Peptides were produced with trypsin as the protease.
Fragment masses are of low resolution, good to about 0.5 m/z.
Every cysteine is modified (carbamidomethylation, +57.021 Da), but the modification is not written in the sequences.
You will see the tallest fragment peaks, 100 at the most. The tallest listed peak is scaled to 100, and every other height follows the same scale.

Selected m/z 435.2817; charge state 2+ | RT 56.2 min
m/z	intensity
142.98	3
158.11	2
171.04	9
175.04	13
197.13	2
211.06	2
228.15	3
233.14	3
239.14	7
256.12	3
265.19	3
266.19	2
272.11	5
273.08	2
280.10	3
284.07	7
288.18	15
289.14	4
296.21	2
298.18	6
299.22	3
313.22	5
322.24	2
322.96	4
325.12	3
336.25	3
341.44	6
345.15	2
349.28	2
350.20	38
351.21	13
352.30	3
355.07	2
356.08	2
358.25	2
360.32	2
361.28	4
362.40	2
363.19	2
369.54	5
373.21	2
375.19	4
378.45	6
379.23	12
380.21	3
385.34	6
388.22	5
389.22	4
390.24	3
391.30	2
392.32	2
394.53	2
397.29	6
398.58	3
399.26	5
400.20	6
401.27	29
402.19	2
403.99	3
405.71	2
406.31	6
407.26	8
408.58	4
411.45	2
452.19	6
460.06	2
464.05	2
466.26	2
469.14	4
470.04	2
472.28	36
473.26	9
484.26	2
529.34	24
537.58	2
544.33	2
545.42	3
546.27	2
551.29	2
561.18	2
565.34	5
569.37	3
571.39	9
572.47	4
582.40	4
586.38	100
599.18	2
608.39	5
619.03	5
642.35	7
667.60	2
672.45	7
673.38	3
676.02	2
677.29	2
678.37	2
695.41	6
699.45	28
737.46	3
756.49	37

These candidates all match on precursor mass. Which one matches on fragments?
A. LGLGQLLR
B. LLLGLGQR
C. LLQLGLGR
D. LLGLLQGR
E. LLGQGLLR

Candidate A: LGLGQLLR.

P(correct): 99%
Matched peaks: 175.04 y1, 288.18 y2, 401.27 y3, 529.34 y4, 586.38 y5, 699.45 y6, 350.20 y6 2+, 756.49 y7, 379.23 y7 2+, 171.04 b2, 582.40 b6, 695.41 b7, 569.37 y5-NH3, 565.34 b6-NH3, 402.19 y3 iso1